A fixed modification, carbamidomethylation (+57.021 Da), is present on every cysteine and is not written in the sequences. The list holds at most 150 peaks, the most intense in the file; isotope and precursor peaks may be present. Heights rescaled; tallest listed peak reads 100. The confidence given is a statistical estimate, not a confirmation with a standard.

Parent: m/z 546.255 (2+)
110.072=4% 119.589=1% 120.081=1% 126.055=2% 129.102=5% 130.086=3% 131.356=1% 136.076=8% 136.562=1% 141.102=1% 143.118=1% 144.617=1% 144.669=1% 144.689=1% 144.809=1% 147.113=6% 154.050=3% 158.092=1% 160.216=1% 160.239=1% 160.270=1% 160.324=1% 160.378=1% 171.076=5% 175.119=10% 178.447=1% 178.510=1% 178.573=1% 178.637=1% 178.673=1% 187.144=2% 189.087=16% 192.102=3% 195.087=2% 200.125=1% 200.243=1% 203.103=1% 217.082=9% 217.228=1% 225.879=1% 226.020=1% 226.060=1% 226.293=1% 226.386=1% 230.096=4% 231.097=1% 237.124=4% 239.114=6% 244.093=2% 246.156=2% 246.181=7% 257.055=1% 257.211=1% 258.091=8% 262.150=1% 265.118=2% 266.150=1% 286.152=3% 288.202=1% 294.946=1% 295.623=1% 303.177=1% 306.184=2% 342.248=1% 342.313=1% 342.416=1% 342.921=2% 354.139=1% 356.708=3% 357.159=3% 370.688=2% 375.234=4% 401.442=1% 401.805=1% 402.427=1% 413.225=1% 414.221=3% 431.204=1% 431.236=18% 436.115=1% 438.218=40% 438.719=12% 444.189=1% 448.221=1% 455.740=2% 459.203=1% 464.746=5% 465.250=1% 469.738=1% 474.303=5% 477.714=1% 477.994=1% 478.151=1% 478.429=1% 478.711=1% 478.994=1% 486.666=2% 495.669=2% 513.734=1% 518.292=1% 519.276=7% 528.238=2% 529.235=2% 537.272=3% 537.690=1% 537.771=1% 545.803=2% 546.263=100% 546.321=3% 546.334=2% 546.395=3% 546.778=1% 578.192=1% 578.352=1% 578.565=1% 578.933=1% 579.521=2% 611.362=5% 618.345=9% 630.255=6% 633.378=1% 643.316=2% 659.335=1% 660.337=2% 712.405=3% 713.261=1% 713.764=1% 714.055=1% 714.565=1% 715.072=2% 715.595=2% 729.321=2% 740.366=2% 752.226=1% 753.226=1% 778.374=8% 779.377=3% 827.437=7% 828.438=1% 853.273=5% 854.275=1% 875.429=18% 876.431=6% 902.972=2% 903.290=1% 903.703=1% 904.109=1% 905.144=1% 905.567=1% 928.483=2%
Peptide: SEPCVSGEVK
Match probability: 99%
PTMs: only the fixed ones
Theoretical neutral mass: 1090.4965 Da
Matched intensity: 30%
Protein: Uncharacterized protein (A0A0F7SS99)
Species: Phaffia rhodozyma
Order not fixed by the main ion series: S1-E2, S6-E8
Labelled peaks: 438.218 y8^2 | 875.429 y8 | 189.087 a2 | 438.719 y8^2 13C | 217.082 b2 | 618.345 y6 | 778.374 y7 | 246.181 y2 | 519.276 y5 | 876.431 y8 13C | 147.113 y1 | 630.255 internal-PCVSGE | 129.102 y1-18 | 779.377 y7 13C | 130.086 y1-17 | 357.159 internal-PCV | 444.189 internal-PCVS
Probable second peptide in the scan: YTDTHVLSR, charge 2, m/z 546.28; its peaks: 175.119 y1 | 262.150 y2 | 265.118 b2 | 375.234 y3 | 474.303 y4 | 611.362 y5 | 712.405 y6 | 827.437 y7 | 928.483 y8

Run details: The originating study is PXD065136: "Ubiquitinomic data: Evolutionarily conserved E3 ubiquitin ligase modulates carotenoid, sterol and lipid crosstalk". Sample origin: Phaffia rhodozyma. Sample conditions: strain: CBS 6938; genotype: wild type; material: cells; time: 12 h culture; extract: K-ε-GG ubiquitin remnant peptide enrichment. The digest was prepared with trypsin. The measurements used Q Exactive HF-X as the mass spectrometer and HCD for fragmentation.